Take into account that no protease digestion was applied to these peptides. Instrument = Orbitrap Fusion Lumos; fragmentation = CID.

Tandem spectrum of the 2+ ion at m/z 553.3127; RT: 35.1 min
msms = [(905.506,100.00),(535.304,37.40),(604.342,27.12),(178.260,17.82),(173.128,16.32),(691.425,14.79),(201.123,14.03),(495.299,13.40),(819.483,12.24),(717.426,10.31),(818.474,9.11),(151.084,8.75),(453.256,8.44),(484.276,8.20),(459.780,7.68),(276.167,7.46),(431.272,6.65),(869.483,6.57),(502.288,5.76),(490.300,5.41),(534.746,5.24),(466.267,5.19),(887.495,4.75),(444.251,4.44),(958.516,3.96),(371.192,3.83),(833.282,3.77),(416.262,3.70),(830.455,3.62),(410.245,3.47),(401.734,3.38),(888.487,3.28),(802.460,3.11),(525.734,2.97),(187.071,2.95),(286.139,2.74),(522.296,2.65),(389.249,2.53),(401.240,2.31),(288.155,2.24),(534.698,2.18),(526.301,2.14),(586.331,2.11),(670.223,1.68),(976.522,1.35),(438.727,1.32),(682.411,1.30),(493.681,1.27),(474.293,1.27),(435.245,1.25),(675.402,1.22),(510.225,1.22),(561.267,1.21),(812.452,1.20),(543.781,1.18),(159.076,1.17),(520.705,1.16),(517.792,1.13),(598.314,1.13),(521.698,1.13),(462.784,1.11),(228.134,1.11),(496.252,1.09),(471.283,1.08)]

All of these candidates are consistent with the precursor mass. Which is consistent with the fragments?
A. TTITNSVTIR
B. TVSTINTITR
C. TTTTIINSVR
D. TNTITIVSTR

Answer: B (TVSTINTITR).

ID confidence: confident, 99%
Labelled peaks:
| m/z | ion |
|---|---|
| 276.167 | y2 |
| 389.249 | y3 |
| 490.300 | y4 |
| 604.342 | y5 |
| 717.426 | y6 |
| 818.474 | y7 |
| 905.506 | y8 |
| 453.256 | y8^2 |
| 201.123 | b2 |
| 288.155 | b3 |
| 502.288 | b5 |
| 830.455 | b8 |
| 586.331 | y5-H2O |
| 887.495 | y8-H2O |
| 888.487 | y8-NH3 |
| 444.251 | y8-H2O^2 |
| 371.192 | b4-H2O |
| 484.276 | b5-H2O |
| 598.314 | b6-H2O |
| 812.452 | b8-H2O |
| 173.128 | a2 |
| 474.293 | a5 |
| 228.134 | internal IN |
| 401.240 | internal VSTI |